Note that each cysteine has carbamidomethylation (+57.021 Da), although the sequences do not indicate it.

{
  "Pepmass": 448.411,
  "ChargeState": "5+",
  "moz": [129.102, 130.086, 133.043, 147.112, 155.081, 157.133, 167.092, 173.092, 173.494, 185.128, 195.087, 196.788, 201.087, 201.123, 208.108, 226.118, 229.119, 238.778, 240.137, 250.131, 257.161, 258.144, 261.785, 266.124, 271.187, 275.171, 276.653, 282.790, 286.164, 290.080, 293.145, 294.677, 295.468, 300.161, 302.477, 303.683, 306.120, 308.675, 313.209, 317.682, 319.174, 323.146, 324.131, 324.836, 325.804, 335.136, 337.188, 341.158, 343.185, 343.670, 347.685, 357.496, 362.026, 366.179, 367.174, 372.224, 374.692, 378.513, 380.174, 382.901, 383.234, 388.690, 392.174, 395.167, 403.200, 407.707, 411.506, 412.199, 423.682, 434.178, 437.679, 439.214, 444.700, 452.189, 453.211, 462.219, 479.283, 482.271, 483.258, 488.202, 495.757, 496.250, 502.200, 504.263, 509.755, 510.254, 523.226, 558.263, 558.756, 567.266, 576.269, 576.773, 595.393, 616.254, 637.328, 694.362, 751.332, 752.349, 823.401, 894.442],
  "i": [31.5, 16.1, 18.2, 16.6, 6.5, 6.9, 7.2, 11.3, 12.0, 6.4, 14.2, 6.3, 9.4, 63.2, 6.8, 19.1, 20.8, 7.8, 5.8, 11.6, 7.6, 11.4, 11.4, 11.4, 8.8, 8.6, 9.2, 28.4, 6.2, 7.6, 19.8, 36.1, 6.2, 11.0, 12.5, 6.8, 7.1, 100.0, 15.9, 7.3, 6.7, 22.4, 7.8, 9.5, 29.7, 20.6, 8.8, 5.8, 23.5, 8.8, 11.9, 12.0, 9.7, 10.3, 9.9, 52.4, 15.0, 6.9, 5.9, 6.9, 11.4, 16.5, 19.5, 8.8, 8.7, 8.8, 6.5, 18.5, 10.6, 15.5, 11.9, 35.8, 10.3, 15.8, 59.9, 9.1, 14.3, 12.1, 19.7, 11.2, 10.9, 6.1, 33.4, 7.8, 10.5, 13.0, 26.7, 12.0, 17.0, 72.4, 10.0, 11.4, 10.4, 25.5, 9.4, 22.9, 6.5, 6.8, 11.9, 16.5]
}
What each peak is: y1 +K at 147.112, y2 +Q at 275.171, y3 +P at 372.224, y5²⁺ +HQ at 319.174, y6 +G at 694.362, y6²⁺ at 347.685, y7 +E at 823.401, y8 +A at 894.442, y9²⁺ +L at 504.263, b2 +RR at 313.209, b5³⁺ +PS[+79.9663]H at 238.778, b6²⁺ +C at 437.679, b7²⁺ +E at 502.200, b7³⁺ at 335.136, b9²⁺ +LD at 616.254, y1-H2O at 129.102, y1-NH3 at 130.086, y2-H2O at 257.161, y2-NH3 at 258.144, y4-H2O at 482.271, y4-NH3 at 483.258, y7-H2O²⁺ at 403.200, y8-NH3²⁺ at 439.214, y9-NH3²⁺ at 495.757, b4-H3PO4 at 479.283, b5-H3PO4²⁺ at 308.675, b6-H3PO4²⁺ at 388.690, b7-H3PO4²⁺ at 453.211, b8-H3PO4²⁺ at 509.755, b9-H3PO4²⁺ at 567.266, internal LA-CO at 157.133, internal GH-CO at 167.092, internal AE-CO at 173.092, internal LA at 185.128, internal GH at 195.087, internal AE at 201.087, internal LD-CO at 201.123, internal QP at 226.118, internal LD at 229.119, internal HQ at 266.124, internal CE at 290.080, internal EGH-H2O at 306.120, internal GHQ at 323.146, internal EGH at 324.131, internal AEGH at 395.167, internal EGHQ at 452.189, Imm-C(cam) at 133.043, y9-NH3²⁺+i at 496.250, b8-H3PO4²⁺+i at 510.254
Best candidate: RRPS[+79.9663]HCELDLAEGHQPQK - 99%
Chemical formula: C89H145N32O32PS; Protein: Protein lyl-1 (LYL1, P12980); Precursor neutral mass: 2237.019 Da; Residues whose order the peaks leave open: P3-H5, L8-D9, H14-Q15

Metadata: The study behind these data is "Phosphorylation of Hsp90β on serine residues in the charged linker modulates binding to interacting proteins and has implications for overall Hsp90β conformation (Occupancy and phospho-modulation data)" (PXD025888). The sample under study is from Homo sapiens. Spectra were acquired on Orbitrap Fusion.